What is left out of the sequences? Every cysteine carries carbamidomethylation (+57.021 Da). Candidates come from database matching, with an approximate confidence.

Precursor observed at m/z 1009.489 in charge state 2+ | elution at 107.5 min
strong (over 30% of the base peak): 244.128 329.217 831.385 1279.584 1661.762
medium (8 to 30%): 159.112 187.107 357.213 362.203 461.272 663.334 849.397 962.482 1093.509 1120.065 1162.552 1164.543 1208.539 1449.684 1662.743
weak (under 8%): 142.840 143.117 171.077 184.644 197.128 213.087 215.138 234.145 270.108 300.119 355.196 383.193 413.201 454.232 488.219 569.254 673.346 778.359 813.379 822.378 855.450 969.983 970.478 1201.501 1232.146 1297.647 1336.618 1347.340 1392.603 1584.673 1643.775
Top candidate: SVGLPDGLADMLADSDVGASK [confident]
PTMs: none | Calculated monoisotopic mass: 2016.9674 Da | Intensity explained: 78% | Backbone bonds with an ion: 14 of 20 | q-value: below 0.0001 | Protein: Quinone oxidoreductase 2 (qorB, P39315) | Residues: 233-253 | Protein's organism: Escherichia coli
Fragment ions: a2 = 159.112, b2 = 187.107, internal-PD = 213.087, y2 = 234.145, b3 = 244.128, internal-PDG = 270.108, a4 = 329.217, b4 = 357.213, y4 = 362.203, internal-GLPD = 383.193, internal-PDGLA = 454.232, y5 = 461.272, internal-PDGLAD = 569.254, y7 = 663.334, y8 = 778.359, y17-H2O²⁺ = 822.378, y17²⁺ = 831.385, y9 = 849.397, y10 = 962.482, y11 = 1093.509, y12 = 1208.539, y13 = 1279.584, y15 = 1449.684, y17-H2O = 1643.775, y17 = 1661.762

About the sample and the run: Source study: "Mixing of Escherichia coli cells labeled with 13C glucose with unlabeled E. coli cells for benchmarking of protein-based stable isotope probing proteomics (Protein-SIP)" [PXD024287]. Sample source (organism): Escherichia coli. Experimental condition: strain: K-12; material: cell pellet; medium: M9 minimal medium with glucose. Proteolysis: trypsin. The instrument was Q Exactive Plus, and the fragmentation method was HCD.